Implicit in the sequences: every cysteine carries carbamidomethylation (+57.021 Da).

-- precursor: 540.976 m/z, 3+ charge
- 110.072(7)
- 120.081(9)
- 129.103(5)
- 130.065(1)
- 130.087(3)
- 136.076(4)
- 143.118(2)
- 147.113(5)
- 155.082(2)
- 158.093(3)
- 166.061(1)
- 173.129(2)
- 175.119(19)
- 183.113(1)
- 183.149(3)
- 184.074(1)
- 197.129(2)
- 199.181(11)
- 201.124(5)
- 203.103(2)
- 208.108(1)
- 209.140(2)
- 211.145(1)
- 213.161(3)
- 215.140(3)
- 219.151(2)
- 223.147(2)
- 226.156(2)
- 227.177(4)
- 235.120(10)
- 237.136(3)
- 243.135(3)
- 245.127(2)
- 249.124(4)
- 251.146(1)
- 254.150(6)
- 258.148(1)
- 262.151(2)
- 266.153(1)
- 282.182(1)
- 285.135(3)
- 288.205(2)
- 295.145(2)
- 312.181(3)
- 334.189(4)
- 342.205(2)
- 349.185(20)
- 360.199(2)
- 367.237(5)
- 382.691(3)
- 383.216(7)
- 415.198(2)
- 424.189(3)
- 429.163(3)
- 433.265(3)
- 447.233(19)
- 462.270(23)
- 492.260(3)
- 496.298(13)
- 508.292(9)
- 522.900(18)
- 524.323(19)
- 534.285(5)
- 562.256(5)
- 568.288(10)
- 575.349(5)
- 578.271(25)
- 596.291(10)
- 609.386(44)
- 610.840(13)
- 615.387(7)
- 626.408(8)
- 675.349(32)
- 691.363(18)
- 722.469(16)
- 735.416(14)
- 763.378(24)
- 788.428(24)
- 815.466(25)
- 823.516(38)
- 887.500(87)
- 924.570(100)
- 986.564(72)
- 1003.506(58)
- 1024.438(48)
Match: VSTLPHVVLLDSNAR 0.95
Mods: none | Theoretical neutral mass: 1619.8995 Da | Backbone bonds with an ion: 9 of 14 | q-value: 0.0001 | Measured neutral mass: 1619.906 Da | Order not shown by the fragments: V1-L4, P5-H6, N13-A14
Annotation: 110.072 is imm H, 158.093 is y1-NH3, 175.119 is y1, 334.189 is int(PHV), 342.205 is int(LLD), 360.199 is y3, 447.233 is y4, 562.256 is y5, 610.840 is y11++, 675.349 is y6, 788.428 is y7, 815.466 is b8-H2O, 887.500 is y8, 986.564 is y9

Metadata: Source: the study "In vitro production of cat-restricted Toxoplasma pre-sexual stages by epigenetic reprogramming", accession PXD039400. The study's record names Homo sapiens and Toxoplasma gondii RH. Sample conditions: strain: RH AP2XII-1 mAID / AP2XI-2 mAID; material: infected human foreskin fibroblast cells; genotype: AP2XII-1 and AP2XI-2 conditional double knockdown (auxin-inducible degron); treatment: indole-3-acetic acid (AP2 depletion); time: 48 h; medium: DMEM with 10% fetal bovine serum. Digest: trypsin. Run on Q Exactive HF.